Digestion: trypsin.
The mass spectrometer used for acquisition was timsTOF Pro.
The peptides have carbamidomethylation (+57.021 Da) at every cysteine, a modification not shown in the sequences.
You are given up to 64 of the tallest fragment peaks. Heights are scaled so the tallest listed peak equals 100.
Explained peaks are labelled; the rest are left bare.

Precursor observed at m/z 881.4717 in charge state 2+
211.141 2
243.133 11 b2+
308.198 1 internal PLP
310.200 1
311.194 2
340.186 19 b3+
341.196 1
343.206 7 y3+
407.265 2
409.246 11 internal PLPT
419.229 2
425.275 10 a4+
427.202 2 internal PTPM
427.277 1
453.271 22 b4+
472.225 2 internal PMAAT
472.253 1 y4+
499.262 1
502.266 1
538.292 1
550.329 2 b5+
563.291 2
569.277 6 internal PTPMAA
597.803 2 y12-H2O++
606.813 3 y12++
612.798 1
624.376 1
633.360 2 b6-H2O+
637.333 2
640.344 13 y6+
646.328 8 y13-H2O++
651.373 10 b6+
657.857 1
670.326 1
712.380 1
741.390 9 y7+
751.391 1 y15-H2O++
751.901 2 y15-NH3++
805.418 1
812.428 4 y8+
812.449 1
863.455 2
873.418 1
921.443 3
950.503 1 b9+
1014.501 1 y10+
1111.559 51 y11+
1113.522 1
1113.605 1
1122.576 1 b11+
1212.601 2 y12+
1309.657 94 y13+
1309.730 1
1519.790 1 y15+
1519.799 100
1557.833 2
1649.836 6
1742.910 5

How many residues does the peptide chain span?
It contains 17 residues.

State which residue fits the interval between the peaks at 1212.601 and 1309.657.
gap=97.056; residue=proline (P); residue mass=97.053

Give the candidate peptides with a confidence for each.
IEPLPTPMAATPAEPAR
ID confidence: very likely, 90%
Also possible: nothing close

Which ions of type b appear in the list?
b2, b3, b4, b5, b6, b9 and b11.